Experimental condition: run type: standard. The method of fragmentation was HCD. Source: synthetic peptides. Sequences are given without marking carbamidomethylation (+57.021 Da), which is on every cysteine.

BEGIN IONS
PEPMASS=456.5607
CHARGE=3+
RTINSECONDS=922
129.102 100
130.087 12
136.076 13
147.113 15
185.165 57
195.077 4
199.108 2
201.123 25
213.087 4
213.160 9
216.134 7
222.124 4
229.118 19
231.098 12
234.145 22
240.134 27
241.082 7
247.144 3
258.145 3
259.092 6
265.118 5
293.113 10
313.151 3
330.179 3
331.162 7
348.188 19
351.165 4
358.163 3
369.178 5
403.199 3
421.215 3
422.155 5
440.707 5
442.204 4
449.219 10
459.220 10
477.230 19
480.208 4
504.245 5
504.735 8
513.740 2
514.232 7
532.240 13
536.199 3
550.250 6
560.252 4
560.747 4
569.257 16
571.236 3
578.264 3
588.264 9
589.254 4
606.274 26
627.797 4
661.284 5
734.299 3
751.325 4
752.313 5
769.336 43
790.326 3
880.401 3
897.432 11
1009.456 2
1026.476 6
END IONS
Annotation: 147.113 y1 +K; 234.145 y2 +S; 348.188 y3 +N; 477.230 y4 +E; 606.274 y5 +E; 769.336 y6 +Y; 897.432 y7 +K; 449.219 y7^2; 1026.476 y8 +E; 513.740 y8^2; 578.264 y9^2 +E; 627.797 y10^2 +V; 213.160 b2 +IV; 129.102 y1-18; 130.087 y1-17; 216.134 y2-18; 330.179 y3-18; 331.162 y3-17; 459.220 y4-18; 588.264 y5-18; 751.325 y6-18; 752.313 y6-17; 880.401 y7-17; 440.707 y7-17^2; 1009.456 y8-17; 504.735 y8-18^2; 569.257 y9-18^2; 185.165 a2; 201.123 internal-VE-28; 229.118 internal-VE; 231.098 internal-EE-28; 240.134 internal-EK-18; 241.082 internal-EE-18; 258.145 internal-EK; 259.092 internal-EE; 265.118 internal-YE-28; 293.113 internal-YE; 358.163 internal-VEE; 422.155 internal-YEE; 536.199 internal-YEEN; 550.250 internal-EEKY; 136.076 immonium Y
Proposed sequence: IVEEKYEENSK, 99%
Modified residues: none; Formula: C59H94N14O23; Theoretical neutral mass: 1366.6616 Da; Explained intensity: 86%; Neutral mass: 1366.660 Da